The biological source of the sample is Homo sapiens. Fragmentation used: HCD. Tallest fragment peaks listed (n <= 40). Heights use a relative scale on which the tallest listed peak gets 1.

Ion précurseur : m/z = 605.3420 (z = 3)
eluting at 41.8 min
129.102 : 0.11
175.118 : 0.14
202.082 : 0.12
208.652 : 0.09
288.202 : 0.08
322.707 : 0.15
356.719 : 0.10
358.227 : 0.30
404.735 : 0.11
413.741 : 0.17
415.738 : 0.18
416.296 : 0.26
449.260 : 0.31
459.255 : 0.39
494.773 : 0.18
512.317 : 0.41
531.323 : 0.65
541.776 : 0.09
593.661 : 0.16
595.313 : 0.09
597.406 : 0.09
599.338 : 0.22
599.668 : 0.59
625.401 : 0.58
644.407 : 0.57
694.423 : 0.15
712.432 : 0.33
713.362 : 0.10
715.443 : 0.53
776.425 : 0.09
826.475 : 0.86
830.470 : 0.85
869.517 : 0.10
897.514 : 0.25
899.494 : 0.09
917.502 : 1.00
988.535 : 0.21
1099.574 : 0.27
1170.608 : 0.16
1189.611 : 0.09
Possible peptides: {"LRELISNASDALDKIR": 0.99}
Mods: none
Monoisotopic mass: 1813.0058 Da
Precursor mass error: -0.9 ppm
Intensity explained: 96%
Stretches of unproven order: L1-L4
Identified fragments:
y1+	175.118
int. SN	202.082
y3++	208.652
y2+	288.202
y5++	322.707
b6++	356.719
y6++	358.227
b7-H2O++	404.735
b7++	413.741
y7++	415.738
y3+	416.296
b8++	449.260
y8++	459.255
y9++	494.773
b4+	512.317
y4+	531.323
b10-NH3++	541.776
y11++	595.313
a5+	597.406
p-H2O+++	599.338
p-NH3+++	599.668
b5+	625.401
y5+	644.407
b6-H2O+	694.423
b6+	712.432
y6+	715.443
b7+	826.475
y7+	830.470
a8+	869.517
b8+	897.514
y8-H2O+	899.494
y8+	917.502
y9+	988.535
b10+	1099.574
b11+	1170.608
y11+	1189.611